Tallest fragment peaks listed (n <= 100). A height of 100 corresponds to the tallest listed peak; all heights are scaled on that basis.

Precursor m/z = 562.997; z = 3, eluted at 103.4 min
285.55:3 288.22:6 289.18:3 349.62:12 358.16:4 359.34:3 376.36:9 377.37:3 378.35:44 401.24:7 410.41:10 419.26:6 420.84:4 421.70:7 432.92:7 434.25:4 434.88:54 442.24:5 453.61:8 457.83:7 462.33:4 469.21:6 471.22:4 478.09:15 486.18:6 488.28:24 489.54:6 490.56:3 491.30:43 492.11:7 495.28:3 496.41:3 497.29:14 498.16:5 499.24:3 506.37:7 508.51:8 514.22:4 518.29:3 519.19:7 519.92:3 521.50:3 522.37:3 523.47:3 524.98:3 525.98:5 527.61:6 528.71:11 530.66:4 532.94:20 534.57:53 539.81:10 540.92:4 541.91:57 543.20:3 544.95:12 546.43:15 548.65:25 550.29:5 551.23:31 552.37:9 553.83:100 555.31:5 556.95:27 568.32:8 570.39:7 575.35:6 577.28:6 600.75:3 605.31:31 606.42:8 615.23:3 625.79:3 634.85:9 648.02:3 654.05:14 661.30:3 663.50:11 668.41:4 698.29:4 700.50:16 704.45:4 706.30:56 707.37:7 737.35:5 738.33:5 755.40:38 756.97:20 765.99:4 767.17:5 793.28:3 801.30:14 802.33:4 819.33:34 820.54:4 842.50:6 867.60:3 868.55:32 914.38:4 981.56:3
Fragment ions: 288.22 y2 +LR, 419.26 y3 +M, 605.31 y5 +AD, 706.30 y6 +T, 819.33 y7 +L, 410.41 y7++, 495.28 y9++ +GL, 442.24 b2 +[TMT6plex]-LV, 570.39 b3 +Q, 755.40 b5 +QG, 378.35 b5++, 868.55 b6 +L, 434.88 b6++, 981.56 b7 +L, 491.30 b7++, 541.91 b8++ +T, 634.85 b10++ +AD, 700.50 b11++ +M, 756.97 b12++ +L, 532.94 b8-H2O++, 568.32 b9-H2O++, 556.95 precursor-H2O+++, 606.42 y5 iso1, 707.37 y6 iso1
Best hit: [TMT6plex]-LVQQGLLTADMLR, probability 99%
Mods: a TMT 6/10/11-plex tag on the N-terminus; Formula: C71[13C]4H132N19[15N]O21S; Share of listed intensity explained: 46%; Cleavages seen: 10 of 12; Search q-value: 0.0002; Taxon: Mus musculus; Neutral mass: 1685.969 Da

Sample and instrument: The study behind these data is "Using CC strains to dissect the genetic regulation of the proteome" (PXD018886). The sample was taken from Mus musculus. Conditions of this sample: material: liver; strain: Collaborative Cross inbred strains (mixed); mixed: 10 Collaborative Cross mice of both sexes plus pooled reference channel. Enzymatic digestion was performed using trypsin. Which instrument and fragmentation? Orbitrap Fusion Lumos and CID. The fragment scans are low resolution (about ±0.5 m/z).